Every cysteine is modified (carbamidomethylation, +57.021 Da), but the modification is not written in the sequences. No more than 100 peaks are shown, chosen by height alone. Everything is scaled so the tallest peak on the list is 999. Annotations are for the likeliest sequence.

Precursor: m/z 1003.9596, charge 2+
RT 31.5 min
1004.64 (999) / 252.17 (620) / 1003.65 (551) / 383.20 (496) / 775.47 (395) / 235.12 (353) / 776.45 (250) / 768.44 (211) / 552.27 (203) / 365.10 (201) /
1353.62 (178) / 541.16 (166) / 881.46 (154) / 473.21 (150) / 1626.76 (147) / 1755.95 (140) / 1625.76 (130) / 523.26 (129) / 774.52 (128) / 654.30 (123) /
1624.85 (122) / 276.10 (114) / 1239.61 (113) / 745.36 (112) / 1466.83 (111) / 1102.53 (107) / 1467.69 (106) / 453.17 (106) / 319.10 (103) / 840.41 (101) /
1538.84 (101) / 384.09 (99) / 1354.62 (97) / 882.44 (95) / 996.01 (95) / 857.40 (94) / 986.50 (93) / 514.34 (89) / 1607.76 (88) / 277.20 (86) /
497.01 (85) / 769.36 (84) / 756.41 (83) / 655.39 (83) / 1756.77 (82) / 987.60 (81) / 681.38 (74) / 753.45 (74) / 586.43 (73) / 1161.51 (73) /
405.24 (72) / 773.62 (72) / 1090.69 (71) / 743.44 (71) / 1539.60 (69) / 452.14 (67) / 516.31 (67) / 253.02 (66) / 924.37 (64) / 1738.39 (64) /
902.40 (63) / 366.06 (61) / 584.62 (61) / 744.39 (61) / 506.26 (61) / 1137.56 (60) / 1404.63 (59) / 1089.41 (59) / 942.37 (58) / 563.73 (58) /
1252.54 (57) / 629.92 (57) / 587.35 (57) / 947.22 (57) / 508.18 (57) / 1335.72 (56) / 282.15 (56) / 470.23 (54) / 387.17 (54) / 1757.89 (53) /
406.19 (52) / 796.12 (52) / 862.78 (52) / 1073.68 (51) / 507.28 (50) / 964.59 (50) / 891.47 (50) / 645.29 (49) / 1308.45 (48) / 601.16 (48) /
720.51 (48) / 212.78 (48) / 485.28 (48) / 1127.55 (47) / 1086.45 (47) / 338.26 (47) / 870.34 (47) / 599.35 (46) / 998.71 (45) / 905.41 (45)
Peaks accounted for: 276.10 y2 | 405.24 y3 | 552.27 y4 | 681.38 y5 | 768.44 y6 | 881.46 y7 | 1137.56 y9 | 1252.54 y10 | 1353.62 y11 | 1466.83 y12 | 1624.85 y14 | 1755.95 y15 | 947.22 y16 2+ | 252.17 b2 | 383.20 b3 | 470.23 b4 | 541.16 b5 | 654.30 b6 | 870.34 b8 | 1239.61 b11 | 1607.76 y14-NH3 | 235.12 b2-NH3 | 365.10 b3-H2O | 452.14 b4-H2O | 453.17 b4-NH3 | 523.26 b5-H2O | 384.09 b3 13C | 769.36 y6 13C | 882.44 y7 13C | 1354.62 y11 13C | 1467.69 y12 13C | 1625.76 y14 13C | 1756.77 y15 13C
Candidate peptides:
- NHMSALTDQQISEFEEK	99%
Mods: none
Formula: C84H131N23O32S
Mass error: -0.2 ppm
Cleavages seen: 14 of 16
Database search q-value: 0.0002
Residues the ladder does not order: E16-K17

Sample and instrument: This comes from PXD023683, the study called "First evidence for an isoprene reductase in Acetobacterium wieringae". The sample: organism: enrichment culture (Acetobacterium wieringae and Comamonas sp.); material: cells; medium: H2/bicarbonate minimal medium; treatment: isoprene; time: 10 days. enzyme=trypsin. Data were collected with HCD fragmentation on Orbitrap Fusion Lumos. Fragments were measured at unit resolution, so match them within 0.5 m/z.